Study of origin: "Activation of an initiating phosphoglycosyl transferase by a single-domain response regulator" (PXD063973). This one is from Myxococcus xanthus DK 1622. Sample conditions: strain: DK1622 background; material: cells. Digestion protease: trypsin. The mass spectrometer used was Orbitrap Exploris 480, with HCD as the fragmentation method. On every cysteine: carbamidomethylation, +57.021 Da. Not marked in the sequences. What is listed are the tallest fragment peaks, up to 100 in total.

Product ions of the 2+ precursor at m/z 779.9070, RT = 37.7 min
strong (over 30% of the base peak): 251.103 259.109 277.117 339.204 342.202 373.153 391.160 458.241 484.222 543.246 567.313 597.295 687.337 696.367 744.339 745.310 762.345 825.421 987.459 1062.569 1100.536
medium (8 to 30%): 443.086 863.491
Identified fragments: 1100.536: b10, 373.153: b3-H2O, 987.459: b9, 391.160: b3, 342.202: y3-H2O, 567.313: internal PQLVE, 277.117: b2, 259.109: b2-H2O, 762.345: b7, 744.339: b7-H2O, 543.246: b5-H2O, 745.310: b7-NH3, 339.204: internal PQL
Ranking: {"EFNIGSNPQLVEVL": "fair"}
Observed mass: 1557.799 Da